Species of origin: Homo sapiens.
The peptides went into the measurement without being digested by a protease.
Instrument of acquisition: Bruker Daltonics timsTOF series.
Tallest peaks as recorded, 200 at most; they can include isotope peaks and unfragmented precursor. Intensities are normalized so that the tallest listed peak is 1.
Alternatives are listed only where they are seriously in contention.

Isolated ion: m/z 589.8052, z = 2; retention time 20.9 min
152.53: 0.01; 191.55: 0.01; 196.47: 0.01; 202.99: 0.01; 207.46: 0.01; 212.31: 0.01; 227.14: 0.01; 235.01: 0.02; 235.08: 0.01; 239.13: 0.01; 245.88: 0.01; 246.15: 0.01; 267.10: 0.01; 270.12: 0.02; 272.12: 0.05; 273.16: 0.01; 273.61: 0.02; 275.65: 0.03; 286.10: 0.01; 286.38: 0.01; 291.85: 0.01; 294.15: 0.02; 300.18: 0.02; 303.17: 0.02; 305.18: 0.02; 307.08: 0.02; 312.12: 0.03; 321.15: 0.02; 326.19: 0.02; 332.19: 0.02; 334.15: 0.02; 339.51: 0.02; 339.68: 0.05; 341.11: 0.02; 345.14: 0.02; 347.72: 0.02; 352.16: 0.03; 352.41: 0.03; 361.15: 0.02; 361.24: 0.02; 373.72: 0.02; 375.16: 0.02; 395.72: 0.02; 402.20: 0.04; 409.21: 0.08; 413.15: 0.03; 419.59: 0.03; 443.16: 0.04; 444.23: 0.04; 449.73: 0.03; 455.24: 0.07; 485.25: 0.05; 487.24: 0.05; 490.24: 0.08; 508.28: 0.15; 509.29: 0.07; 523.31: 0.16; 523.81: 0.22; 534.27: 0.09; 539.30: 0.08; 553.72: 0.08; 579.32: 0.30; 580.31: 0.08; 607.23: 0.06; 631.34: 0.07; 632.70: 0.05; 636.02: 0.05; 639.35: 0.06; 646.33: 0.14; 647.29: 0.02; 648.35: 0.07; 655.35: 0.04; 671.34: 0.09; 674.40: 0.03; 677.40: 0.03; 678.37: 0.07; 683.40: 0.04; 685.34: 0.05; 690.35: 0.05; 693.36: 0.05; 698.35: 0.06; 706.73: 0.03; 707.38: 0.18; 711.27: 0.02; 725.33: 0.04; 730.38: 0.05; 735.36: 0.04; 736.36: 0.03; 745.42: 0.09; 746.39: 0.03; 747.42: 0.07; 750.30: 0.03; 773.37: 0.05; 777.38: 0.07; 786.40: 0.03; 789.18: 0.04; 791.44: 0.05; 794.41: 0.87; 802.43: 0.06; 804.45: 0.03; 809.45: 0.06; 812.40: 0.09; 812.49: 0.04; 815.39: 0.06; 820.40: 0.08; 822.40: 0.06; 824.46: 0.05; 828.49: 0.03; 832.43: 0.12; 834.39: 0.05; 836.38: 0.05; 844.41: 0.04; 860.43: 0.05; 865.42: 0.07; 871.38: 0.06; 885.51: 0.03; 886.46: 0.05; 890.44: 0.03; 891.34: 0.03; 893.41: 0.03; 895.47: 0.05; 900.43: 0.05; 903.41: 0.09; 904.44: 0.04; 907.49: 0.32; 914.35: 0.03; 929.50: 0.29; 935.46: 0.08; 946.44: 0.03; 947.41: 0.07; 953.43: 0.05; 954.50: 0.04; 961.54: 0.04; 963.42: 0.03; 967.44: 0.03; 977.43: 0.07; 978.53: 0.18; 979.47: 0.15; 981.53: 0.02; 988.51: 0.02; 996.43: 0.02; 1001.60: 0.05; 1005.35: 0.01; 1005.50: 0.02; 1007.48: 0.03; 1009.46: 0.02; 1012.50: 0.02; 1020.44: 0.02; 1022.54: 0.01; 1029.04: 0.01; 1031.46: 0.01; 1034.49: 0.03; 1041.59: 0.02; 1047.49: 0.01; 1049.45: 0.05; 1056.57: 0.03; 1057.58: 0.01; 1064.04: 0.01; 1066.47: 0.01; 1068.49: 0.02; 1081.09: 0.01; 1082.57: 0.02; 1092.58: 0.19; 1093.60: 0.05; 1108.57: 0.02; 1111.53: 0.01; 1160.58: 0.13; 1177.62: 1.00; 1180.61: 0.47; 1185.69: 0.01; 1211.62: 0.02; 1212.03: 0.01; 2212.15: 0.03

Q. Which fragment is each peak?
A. [(409.21, "y3 +ARY"), (508.28, "y4 +V"), (579.32, "y5 +A"), (707.38, "y6 +Q"), (794.41, "y7 +S"), (907.49, "y8 +L"), (978.53, "y9 +A"), (272.12, "b3 +AEA"), (671.34, "b7"), (321.15, "y2-NH3"), (690.35, "y6-NH3"), (777.38, "y7-NH3"), (509.29, "y4 isotope")]

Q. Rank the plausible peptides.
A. AEALSQAVARY
Conf.: very high, 99%

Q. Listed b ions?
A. b3 and b7.

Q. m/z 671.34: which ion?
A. m/z 671.34 represents b7, namely the first 7 residues (AEALSQA), charge 1+.

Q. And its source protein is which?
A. Stalled ribosome sensor GCN1 (GCN1, Q92616), residues 1180 to 1190.

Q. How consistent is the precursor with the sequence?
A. The mass error is -11.3 ppm, as the calculated m/z is 589.8118.